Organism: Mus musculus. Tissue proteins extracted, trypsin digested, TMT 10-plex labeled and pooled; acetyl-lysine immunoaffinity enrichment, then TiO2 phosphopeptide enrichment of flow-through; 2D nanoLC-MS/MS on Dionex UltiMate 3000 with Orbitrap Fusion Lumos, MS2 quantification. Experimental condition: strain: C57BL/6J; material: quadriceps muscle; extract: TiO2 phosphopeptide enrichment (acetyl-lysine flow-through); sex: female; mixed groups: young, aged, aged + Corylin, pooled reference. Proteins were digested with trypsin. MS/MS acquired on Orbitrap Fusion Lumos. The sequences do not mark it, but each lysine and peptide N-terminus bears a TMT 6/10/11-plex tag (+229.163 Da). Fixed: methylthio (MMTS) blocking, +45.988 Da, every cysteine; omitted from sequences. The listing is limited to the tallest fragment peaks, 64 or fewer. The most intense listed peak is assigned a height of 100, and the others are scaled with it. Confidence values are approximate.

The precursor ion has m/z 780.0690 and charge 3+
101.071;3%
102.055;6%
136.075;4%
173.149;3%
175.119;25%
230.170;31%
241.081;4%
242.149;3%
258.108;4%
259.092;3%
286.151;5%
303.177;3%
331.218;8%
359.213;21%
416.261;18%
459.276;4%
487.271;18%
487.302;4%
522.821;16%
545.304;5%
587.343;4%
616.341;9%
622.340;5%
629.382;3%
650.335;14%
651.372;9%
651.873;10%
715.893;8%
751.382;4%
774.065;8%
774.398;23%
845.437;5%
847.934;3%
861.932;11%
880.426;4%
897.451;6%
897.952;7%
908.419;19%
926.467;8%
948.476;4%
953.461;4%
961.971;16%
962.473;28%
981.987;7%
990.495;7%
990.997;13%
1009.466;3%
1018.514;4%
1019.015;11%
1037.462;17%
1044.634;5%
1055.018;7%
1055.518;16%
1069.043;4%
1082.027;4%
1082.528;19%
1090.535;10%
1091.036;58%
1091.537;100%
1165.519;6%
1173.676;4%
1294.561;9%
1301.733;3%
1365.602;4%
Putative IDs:
- EQYEEEQEAKAELQR (0.99)
PTMs: only the fixed ones
Formula: C94[13C]8H162N24[15N]2O36
Theoretical neutral mass: 2337.1854 Da
Precursor error: -0.1 ppm
Share of listed intensity explained: 65%
Neutral mass: 2337.185 Da
Order not shown by the fragments: none
Peak labels:
175.119,y1
303.177,y2
416.261,y3
545.304,y4
616.341,y5
487.302,y6^2
1044.634,y7
522.821,y7^2
1173.676,y8
587.343,y8^2
1301.733,y9
651.372,y9^2
715.893,y10^2
926.467,y13^2
990.495,y14^2
359.213,b1
487.271,b2
650.335,b3
908.419,b5
1037.462,b6
1165.519,b7
1294.561,b8
1365.602,b9
861.932,b10^2
897.451,b11^2
961.971,b12^2
1018.514,b13^2
286.151,y2-17
981.987,y14-17^2
953.461,b12-17^2
331.218,a1
459.276,a2
622.340,a3
880.426,a5
1009.466,a6
774.065,parent-18^3
774.398,parent-17^3
241.081,internal EE-18
242.149,internal LQ
258.108,internal EQ
259.092,internal EE
629.382,internal EAKA
101.071,imm. Q
102.055,imm. E
136.075,imm. Y
230.170,intact tag
651.873,y9^2 isotope
897.952,b11^2 isotope
962.473,b12^2 isotope
990.997,y14^2 isotope